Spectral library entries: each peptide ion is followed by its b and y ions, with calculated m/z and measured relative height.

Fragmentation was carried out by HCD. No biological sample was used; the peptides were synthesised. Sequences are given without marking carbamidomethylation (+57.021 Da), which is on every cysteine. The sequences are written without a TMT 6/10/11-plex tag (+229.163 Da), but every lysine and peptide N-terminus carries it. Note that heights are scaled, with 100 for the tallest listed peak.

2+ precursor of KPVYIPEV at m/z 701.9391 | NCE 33
530.352; 100 = b5 2+ | 473.810; 73 = b4 2+
344.182; 57 = y3 | 1059.697; 26 = b5
643.400; 22 = b7 2+ | 946.613; 20 = b4
587.428; 18 = b1 | 783.549; 4 = b3
247.129; 3 = y2 | 457.266; 3 = y4
578.878; 3 = b6 2+

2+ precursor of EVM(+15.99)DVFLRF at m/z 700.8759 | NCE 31
681.408; 100 = y5 | 720.344; 44 = b4
359.213; 33 = b1 | 618.336; 22 = b8 2+
458.281; 11 = b2 | 819.412; 11 = b5

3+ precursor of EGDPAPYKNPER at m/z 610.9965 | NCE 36
650.864; 100 = y9 2+ | 531.261; 59 = b3
566.819; 16 = y7 2+ | 175.119; 11 = y1
699.351; 6 = b5 | 715.888; 5 = b9 2+
828.935; 5 = b11 2+ | 602.338; 4 = y8 2+
1132.631; 4 = y7 | 359.213; 2 = b1
401.214; 2 = y3 | 416.234; 2 = b2
628.314; 2 = b4 | 658.866; 2 = b8 2+
736.888; 2 = y11 2+

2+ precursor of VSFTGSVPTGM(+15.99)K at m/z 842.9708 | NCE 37
808.440; 100 = b6 | 907.509; 75 = b7
329.239; 67 = b1 | 416.271; 42 = b2
778.433; 40 = y5 | 376.276; 35 = y1
563.339; 31 = b3 | 664.387; 27 = b4
721.408; 25 = b5 | 1105.609; 8 = b9
580.333; 6 = y3 | 1021.555; 6 = y8
1162.631; 6 = b10 | 1356.703; 6 = y11
877.501; 4 = y6 | 1122.603; 4 = y9
523.311; 2 = y2

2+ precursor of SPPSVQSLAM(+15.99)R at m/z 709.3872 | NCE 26
317.202; 100 = b1 | 551.290; 75 = y10 2+
1101.572; 58 = y10 | 175.119; 8 = y1

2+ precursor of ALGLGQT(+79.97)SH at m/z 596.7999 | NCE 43
156.077; 100 = y1 | 471.313; 69 = b3
301.207; 40 = b1 | 584.397; 36 = b4
641.418; 29 = b5 | 414.291; 27 = b2
243.109; 20 = y2 | 769.477; 12 = b6

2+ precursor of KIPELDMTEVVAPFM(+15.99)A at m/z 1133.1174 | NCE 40
587.428; 100 = b1 | 237.090; 60 = y2
758.428; 55 = b9 2+ | 700.512; 48 = b2
693.907; 34 = b8 2+ | 481.212; 28 = y4
384.159; 22 = y3 | 1154.719; 22 = b6
926.608; 13 = b4 | 1515.849; 12 = b9
552.249; 10 = y5 | 1039.692; 10 = b5
1614.918; 7 = b10

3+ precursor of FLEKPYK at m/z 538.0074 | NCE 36
636.392; 100 = y3 | 618.392; 52 = y6 2+
488.815; 47 = b4 2+ | 497.328; 45 = y4 2+
619.365; 42 = b3 | 377.239; 32 = b1
376.276; 22 = y1 | 561.850; 22 = y5 2+
490.323; 16 = b2 | 537.342; 14 = b5 2+
539.339; 9 = y2 | 976.623; 4 = b4
993.650; 3 = y4 | 318.700; 2 = y3 2+
1122.692; 1 = y5